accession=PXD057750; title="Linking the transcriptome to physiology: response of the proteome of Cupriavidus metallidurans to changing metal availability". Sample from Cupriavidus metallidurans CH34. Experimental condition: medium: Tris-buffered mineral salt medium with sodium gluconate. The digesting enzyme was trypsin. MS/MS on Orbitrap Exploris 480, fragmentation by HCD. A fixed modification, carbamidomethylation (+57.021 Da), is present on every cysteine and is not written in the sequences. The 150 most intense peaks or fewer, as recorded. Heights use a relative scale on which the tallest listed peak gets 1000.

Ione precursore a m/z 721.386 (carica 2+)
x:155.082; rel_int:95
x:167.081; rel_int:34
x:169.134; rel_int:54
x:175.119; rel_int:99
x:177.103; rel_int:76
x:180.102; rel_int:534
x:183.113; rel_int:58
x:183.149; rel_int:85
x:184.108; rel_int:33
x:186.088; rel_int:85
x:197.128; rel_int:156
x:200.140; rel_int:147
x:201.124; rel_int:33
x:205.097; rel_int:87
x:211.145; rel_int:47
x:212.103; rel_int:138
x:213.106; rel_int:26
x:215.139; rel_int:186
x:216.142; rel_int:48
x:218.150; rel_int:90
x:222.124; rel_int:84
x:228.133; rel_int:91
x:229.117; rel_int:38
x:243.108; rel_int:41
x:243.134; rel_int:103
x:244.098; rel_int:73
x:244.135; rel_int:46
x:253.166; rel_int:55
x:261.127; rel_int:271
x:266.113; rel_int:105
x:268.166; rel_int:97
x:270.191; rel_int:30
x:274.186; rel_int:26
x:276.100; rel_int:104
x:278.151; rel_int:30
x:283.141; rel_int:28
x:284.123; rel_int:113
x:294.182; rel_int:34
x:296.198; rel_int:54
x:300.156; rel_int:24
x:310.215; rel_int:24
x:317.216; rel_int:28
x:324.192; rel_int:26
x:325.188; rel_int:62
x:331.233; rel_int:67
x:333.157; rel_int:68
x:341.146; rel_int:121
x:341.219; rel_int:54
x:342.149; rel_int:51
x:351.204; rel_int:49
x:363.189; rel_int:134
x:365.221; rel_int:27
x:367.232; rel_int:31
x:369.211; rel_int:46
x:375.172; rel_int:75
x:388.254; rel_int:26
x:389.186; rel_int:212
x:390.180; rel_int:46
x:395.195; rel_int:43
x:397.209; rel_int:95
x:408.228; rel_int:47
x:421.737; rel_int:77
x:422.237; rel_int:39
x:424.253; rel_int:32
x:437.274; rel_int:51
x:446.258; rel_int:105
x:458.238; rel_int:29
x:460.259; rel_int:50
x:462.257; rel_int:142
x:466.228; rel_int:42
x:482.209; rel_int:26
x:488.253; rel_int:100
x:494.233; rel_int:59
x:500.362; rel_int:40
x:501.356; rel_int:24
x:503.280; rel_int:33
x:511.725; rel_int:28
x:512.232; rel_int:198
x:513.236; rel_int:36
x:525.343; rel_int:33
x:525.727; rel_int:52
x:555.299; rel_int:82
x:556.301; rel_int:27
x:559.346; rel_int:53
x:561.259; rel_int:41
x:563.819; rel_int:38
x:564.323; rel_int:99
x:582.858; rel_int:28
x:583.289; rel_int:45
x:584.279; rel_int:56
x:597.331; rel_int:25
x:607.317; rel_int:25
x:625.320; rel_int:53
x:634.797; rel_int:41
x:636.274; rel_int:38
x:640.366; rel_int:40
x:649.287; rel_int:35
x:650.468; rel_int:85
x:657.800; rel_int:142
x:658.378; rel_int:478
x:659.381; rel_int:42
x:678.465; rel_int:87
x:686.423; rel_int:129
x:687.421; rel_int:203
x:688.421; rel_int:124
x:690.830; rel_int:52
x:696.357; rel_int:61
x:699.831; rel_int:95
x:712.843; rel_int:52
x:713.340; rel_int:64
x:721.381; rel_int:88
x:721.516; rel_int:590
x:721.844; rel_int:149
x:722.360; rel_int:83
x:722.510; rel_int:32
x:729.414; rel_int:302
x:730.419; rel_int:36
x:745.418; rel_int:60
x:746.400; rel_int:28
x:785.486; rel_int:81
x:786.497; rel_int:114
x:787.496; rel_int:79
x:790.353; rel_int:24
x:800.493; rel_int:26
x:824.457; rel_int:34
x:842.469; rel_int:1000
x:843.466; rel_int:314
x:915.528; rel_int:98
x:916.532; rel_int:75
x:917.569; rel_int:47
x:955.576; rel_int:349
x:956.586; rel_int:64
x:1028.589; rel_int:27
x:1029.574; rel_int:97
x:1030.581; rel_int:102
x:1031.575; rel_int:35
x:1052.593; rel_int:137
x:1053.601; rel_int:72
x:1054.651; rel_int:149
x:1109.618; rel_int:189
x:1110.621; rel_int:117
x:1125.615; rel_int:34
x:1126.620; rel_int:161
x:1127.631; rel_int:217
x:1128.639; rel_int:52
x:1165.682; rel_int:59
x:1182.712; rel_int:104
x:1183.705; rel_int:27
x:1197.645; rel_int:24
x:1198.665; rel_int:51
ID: FGQGPLPGEIDLAK
Estimated confidence: confident
Mods: none
Formula: C66H104N16O20
Intensity explained: 21%
From protein: Transcriptional regulator, GntR family (Rmet_5870, Q1LAU7)
Organism: Cupriavidus metallidurans
Precursor neutral mass: 1440.757 Da
Residues whose order the peaks leave open: F1-G2, P5-L6, G8-E9, A13-K14
Interpreted peaks: 177.103 [a2+], 200.140 [y2-H2O+], 201.124 [y2-NH3+], 205.097 [b2+], 218.150 [y2+], 331.233 [y3+], 333.157 [b3+], 390.180 [b4+], 421.737 [y8++], 422.237 [y8++ isotope], 446.258 [y4+], 559.346 [y5+], 583.289 [b6-NH3+], 745.418 [y7+], 824.457 [y8-H2O+], 842.469 [y8+], 843.466 [y8+ isotope], 1052.593 [y10+], 1053.601 [y10+ isotope], 1109.618 [y11+], 1110.621 [y11+ isotope]
Probably co-isolated: LM(+15.99)QVLLAPVVSEK [z=2] - 261.127 [b2+], 363.189 [y3+], 389.186 [b3+], 462.257 [y4+], 488.253 [b4+], 658.378 [y6+], 729.414 [y7+], 1054.651 [y10+], 1182.712 [y11+]